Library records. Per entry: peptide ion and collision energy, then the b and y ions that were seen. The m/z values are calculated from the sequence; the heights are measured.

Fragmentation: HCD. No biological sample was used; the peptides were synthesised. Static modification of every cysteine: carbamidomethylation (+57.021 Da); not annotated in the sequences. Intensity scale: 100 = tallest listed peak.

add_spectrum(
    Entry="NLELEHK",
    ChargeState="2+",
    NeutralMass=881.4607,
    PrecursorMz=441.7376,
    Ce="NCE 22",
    ms2=[(147.113,6,"y1+"),(228.134,39,"b2+"),(284.172,10,"y2+"),(357.177,10,"b3+"),(384.716,21,"y6++"),(413.214,15,"y3+"),(470.261,1,"b4+"),(526.298,23,"y4+"),(655.341,100,"y5+"),(736.362,3,"b6+"),(768.425,6,"y6+")]
)

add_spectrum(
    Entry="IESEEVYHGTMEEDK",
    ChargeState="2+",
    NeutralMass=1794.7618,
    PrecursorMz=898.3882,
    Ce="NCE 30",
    ms2=[(147.113,20,"y1+"),(243.134,37,"b2+"),(262.140,40,"y2+"),(330.166,14,"b3+"),(391.182,12,"y3+"),(520.225,11,"y4+"),(588.251,12,"b5+"),(604.766,8,"y10++"),(669.288,10,"y11++"),(687.320,12,"b6+"),(777.325,100,"y13++"),(809.335,76,"y7+"),(841.846,40,"y14++"),(946.393,65,"y8+"),(987.442,12,"b8+"),(1109.457,98,"y9+"),(1208.525,26,"y10+"),(1553.642,34,"y13+")]
)

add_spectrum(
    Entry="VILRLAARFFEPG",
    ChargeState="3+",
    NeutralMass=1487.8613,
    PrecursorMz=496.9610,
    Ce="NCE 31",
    ms2=[(173.092,43,"y2+"),(213.160,3,"b2+"),(447.306,3,"b8++"),(520.840,3,"b9++"),(594.374,14,"b10++"),(638.862,19,"y11++"),(658.896,100,"b11++"),(695.404,8,"y12++")]
)

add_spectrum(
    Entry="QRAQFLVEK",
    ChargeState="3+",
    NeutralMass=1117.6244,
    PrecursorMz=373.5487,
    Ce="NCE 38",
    ms2=[(147.113,100,"y1+"),(178.606,4,"b3++"),(242.635,4,"b4++"),(276.155,56,"y2+"),(285.167,19,"b2+"),(356.204,73,"b3+"),(375.224,41,"y3+"),(484.263,60,"b4+"),(488.308,12,"y4+"),(631.331,17,"b5+"),(635.376,1,"y5+"),(744.415,2,"b6+")]
)

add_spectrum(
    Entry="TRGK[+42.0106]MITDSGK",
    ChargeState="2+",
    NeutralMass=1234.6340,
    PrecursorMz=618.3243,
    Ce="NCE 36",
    ms2=[(147.113,56,"y1+"),(204.134,38,"y2+"),(258.156,5,"b2+"),(291.166,70,"y3+"),(308.665,2,"b5++"),(315.178,2,"b3+"),(365.207,1,"b6++"),(406.193,15,"y4+"),(415.731,7,"b7++"),(485.283,14,"b4+"),(507.241,20,"y5+"),(616.324,34,"b5+"),(620.325,6,"y6+"),(729.408,26,"b6+"),(751.365,3,"y7+"),(830.455,9,"b7+"),(945.482,100,"b8+"),(978.492,7,"y9+"),(1032.514,14,"b9+"),(1089.536,18,"b10+")]
)

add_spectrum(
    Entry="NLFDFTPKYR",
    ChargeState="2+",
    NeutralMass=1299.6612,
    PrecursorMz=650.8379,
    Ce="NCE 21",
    ms2=[(175.119,6,"y1+"),(228.134,60,"b2+"),(338.182,4,"y2+"),(375.203,30,"b3+"),(406.227,3,"y6++"),(463.740,4,"y7++"),(490.230,17,"b4+"),(537.274,100,"y8++"),(563.330,37,"y4+"),(593.816,21,"y9++"),(637.298,7,"b5+"),(664.378,25,"y5+"),(738.346,9,"b6+"),(811.446,26,"y6+"),(926.473,43,"y7+"),(1073.542,56,"y8+"),(1126.557,2,"b9+")]
)

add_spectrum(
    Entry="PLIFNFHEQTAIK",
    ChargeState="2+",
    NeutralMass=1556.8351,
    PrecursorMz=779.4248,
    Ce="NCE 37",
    ms2=[(147.113,19,"y1+"),(211.144,100,"b2+"),(260.197,10,"y2+"),(324.228,17,"b3+"),(331.234,5,"y3+"),(413.725,2,"y7++"),(432.282,5,"y4+"),(471.297,2,"b4+"),(499.758,2,"b8++"),(544.280,2,"y9++"),(560.340,6,"y5+"),(563.788,2,"b9++"),(617.814,2,"y10++"),(689.383,14,"y6+"),(732.408,3,"b6+"),(826.442,10,"y7+"),(869.467,4,"b7+"),(973.510,9,"y8+"),(998.509,2,"b8+"),(1087.553,10,"y9+"),(1234.621,10,"y10+"),(1298.653,2,"b11+"),(1347.706,5,"y11+")]
)

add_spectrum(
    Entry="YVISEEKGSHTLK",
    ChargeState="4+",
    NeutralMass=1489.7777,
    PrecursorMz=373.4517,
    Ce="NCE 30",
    ms2=[(147.113,35,"y1+"),(249.655,2,"y4++"),(260.197,17,"y2+"),(263.139,13,"b2+"),(321.682,3,"y6++"),(361.245,14,"y3+"),(372.528,8,"y10+++"),(385.730,8,"y7++"),(410.223,2,"y11+++"),(450.251,15,"y8++"),(498.303,2,"y4+"),(514.772,8,"y9++"),(558.288,100,"y10++"),(585.336,7,"y5+"),(614.830,9,"y11++"),(642.357,40,"y6+"),(770.452,20,"y7+"),(899.495,14,"y8+")]
)

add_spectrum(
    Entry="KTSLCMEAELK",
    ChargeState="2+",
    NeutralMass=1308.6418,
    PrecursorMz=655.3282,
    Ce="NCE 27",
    ms2=[(147.113,40,"y1+"),(230.150,18,"b2+"),(260.197,73,"y2+"),(317.182,5,"b3+"),(389.239,7,"y3+"),(430.266,10,"b4+"),(440.699,2,"y7++"),(460.277,22,"y4+"),(525.733,5,"b9++"),(582.275,4,"b10++"),(589.319,11,"y5+"),(590.297,6,"b5+"),(720.360,19,"y6+"),(850.380,16,"b7+"),(880.390,41,"y7+"),(921.417,12,"b8+"),(993.474,18,"y8+"),(1050.459,80,"b9+"),(1080.506,95,"y9+"),(1163.543,42,"b10+"),(1181.554,100,"y10+")]
)

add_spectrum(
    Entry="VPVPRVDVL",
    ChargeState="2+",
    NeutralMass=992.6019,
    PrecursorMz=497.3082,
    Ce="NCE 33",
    ms2=[(132.102,5,"y1+"),(197.128,29,"b2+"),(296.197,2,"b3+"),(349.713,2,"y6++"),(382.227,4,"b7++"),(447.774,10,"y8++"),(698.420,100,"y6+"),(763.446,10,"b7+"),(797.488,22,"y7+"),(862.515,2,"b8+"),(894.541,26,"y8+")]
)